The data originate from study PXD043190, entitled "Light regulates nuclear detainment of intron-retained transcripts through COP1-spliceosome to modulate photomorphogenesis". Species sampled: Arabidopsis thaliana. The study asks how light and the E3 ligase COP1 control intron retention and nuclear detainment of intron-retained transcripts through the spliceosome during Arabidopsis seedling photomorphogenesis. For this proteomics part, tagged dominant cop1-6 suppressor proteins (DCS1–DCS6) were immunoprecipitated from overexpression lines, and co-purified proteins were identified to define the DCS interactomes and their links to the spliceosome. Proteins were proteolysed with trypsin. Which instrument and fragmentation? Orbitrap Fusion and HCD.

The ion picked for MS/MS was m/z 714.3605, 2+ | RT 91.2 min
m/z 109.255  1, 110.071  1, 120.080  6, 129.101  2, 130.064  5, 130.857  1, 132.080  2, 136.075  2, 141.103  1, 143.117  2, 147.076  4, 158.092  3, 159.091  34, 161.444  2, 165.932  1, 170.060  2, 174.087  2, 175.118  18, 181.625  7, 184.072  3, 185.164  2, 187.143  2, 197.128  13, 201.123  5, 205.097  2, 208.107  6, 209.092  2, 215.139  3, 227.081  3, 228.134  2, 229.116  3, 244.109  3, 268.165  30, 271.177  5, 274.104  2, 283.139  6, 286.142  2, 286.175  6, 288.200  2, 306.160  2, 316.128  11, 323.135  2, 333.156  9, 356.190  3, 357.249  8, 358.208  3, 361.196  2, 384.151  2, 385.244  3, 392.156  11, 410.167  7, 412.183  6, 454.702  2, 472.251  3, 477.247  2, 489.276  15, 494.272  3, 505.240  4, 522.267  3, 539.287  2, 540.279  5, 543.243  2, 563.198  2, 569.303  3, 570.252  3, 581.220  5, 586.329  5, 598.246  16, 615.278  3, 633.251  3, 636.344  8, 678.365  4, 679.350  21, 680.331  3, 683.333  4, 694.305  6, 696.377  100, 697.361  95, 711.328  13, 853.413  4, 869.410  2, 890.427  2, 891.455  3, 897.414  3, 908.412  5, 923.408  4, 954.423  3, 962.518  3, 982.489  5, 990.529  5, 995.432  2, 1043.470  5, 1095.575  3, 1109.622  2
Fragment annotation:
| m/z | ion |
|---|---|
| 147.08 | y2 |
| 333.16 | y3 |
| 1043.47 | y10 |
| 215.14 | b2 |
| 286.18 | b3 |
| 385.24 | b4 |
| 982.49 | b10 |
| 1095.58 | b11 |
| 197.13 | b2-H2O |
| 268.17 | b3-H2O |
| 187.14 | a2 |
| 357.25 | a4 |
| 159.09 | Imm-W |
Sequences that fit: {"ITAVPANEGEIWGA": 0.80}